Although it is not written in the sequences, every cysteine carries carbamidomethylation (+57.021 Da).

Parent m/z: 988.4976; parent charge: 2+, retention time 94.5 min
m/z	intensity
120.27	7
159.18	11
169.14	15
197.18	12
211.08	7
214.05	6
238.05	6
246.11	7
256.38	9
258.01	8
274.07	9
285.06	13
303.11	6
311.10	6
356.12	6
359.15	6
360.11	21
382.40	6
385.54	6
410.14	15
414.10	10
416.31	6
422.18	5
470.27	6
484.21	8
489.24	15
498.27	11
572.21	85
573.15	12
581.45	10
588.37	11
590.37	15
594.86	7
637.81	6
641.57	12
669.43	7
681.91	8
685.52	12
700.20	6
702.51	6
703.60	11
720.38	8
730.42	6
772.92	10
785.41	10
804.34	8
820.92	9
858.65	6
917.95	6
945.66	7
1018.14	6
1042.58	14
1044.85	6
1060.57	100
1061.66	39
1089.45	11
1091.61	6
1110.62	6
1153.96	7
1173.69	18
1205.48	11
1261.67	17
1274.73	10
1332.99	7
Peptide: (carb)-AVPVYETIPGWSGTTAGAR
Assignment confidence: 0.85
Close rivals: n/a
Error: +0.4 ppm; Matched intensity: 35%; Backbone bonds with an ion: 9 of 18; From protein: Adenylosuccinate synthetase (purA, B7L289); Organism: Methylorubrum extorquens; Order not fixed by the main ion series: A1-V2, Y5-E6, P9-W11, S12-A16, A18-R19
Ions assigned:
120.27	7	none
159.18	11	immonium W
169.14	15	none
197.18	12	b2-NH3
211.08	7	none
214.05	6	b2
238.05	6	none
246.11	7	y2
256.38	9	none
258.01	8	none
274.07	9	none
285.06	13	none
303.11	6	y3
311.10	6	b3
356.12	6	none
359.15	6	none
360.11	21	none
382.40	6	a4
385.54	6	none
410.14	15	b4
414.10	10	none
416.31	6	none
422.18	5	none
470.27	6	none
484.21	8	none
489.24	15	none
498.27	11	none
572.21	85	none
573.15	12	none
581.45	10	none
588.37	11	none
590.37	15	none
594.86	7	none
637.81	6	y13 2+
641.57	12	none
669.43	7	none
681.91	8	none
685.52	12	none
700.20	6	none
702.51	6	none
703.60	11	none
720.38	8	y8
730.42	6	none
772.92	10	none
785.41	10	b7-H2O
804.34	8	none
820.92	9	none
858.65	6	none
917.95	6	none
945.66	7	none
1018.14	6	none
1042.58	14	y11-H2O or a10
1044.85	6	none
1060.57	100	y11
1061.66	39	y11 isotope
1089.45	11	none
1091.61	6	none
1110.62	6	none
1153.96	7	none
1173.69	18	y12
1205.48	11	none
1261.67	17	none
1274.73	10	y13
1332.99	7	none

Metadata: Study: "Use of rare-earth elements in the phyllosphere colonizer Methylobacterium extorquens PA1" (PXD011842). Source organism: Methylorubrum extorquens PA1. Digest: trypsin. The fragmentation method was HCD, and the measurements were made on Orbitrap Fusion. MS2 resolution: low (0.5 m/z tolerance).